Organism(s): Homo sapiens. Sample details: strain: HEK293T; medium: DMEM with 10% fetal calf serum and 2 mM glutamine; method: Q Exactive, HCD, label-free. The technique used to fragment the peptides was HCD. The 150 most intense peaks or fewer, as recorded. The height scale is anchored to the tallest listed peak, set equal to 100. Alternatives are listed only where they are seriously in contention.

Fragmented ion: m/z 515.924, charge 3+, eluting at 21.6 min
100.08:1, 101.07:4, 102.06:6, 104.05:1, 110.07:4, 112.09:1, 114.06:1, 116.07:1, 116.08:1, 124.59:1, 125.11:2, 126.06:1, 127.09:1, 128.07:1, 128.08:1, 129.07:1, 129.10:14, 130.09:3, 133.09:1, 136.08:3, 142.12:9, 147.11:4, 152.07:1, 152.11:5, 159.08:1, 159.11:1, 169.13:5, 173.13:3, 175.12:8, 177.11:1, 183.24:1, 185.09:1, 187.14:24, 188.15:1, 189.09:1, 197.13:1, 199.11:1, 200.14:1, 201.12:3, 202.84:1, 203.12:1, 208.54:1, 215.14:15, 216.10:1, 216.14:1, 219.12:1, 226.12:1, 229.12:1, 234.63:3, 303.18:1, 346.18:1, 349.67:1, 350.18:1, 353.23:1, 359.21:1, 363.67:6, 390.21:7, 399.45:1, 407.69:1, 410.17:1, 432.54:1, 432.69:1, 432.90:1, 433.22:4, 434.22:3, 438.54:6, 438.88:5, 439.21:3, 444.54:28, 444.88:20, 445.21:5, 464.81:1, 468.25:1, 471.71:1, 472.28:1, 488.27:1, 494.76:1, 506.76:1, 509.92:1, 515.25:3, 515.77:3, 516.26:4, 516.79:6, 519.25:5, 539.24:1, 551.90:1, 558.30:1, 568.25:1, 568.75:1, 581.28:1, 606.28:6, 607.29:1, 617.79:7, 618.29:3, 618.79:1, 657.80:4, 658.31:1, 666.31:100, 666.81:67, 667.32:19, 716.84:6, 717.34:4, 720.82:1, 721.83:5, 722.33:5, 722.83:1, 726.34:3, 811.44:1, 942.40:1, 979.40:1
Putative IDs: {"LTPVRDEESESQR": "99%"}
Modifications: none | Molecular formula: C62H104N20O26 | Calculated monoisotopic mass: 1544.7431 Da | Cleavages seen: 12 of 12 | Residues the ladder does not order: none
Peak assignments:
175.12	y1+
303.18	y2+
390.21	y3+
519.25	y4+
606.28	y5+
432.69	y7++
979.40	y8+
568.25	y9++
617.79	y10++
666.31	y11++
444.54	y11+++
716.84	y12++
215.14	b2+
811.44	b7+
657.80	y11-NH3++
197.13	b2-H2O+
187.14	a2+
509.92	precursor-H2O+++
199.11	internal TP
216.10	internal SQ
353.23	internal PVR
468.25	internal PVRD
726.34	internal PVRDEE
101.07	imm. Q
102.06	imm. E
112.09	imm. R-NH3
188.15	a2+ M+1
216.14	b2+ M+1
444.88	y11+++ M+1
445.21	y11+++ M+2
568.75	y9++ M+1
607.29	y5+ M+1
618.29	y10++ M+1
618.79	y10++ M+2
658.31	y11-NH3++ M+1
666.81	y11++ M+1
667.32	y11++ M+2
717.34	y12++ M+1